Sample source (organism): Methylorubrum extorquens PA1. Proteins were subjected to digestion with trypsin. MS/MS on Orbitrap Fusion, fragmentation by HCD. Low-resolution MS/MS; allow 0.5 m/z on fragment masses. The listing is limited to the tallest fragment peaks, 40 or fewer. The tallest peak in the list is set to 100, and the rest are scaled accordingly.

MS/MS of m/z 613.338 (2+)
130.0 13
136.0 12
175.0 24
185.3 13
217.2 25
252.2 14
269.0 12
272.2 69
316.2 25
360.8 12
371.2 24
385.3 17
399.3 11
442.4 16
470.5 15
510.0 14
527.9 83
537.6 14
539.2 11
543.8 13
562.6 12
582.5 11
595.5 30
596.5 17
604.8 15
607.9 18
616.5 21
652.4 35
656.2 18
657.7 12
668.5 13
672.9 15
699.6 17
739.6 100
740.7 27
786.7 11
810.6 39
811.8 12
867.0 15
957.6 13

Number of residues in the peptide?
12 residues.

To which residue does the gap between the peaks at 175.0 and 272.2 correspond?
Here the gap is 97.2, a match for proline (P) with its residue mass of 97.1.

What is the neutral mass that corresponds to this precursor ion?
Evaluating 2 × (m/z − 1.00728) gives 1224.661 Da.

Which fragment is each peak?
175.0 (y1 +R), 272.2 (y2 +P), 385.3 (y3 +I), 595.5 (y5 +PL), 652.4 (y6 +G), 739.6 (y7 +S), 810.6 (y8 +A), 957.6 (y9 +F), 527.9 (y10^2+ +P), 252.2 (b3-NH3), 399.3 (b4-NH3), 740.7 (y7 isotope)

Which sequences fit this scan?
1) NGPFASGPLIPR [0.99]

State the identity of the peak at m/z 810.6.
m/z 810.6 is assigned as y8, that is, the last 8 residues (ASGPLIPR), charge 1+.

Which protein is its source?
Putative TonB-dependent siderophore receptor (TK0001_1338, A0A2N9ALA0), residues 380 to 391 (other genes whose proteins hold it: 1).

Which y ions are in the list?
y1, y2, y3, y5, y6, y7, y8, y9 and y10.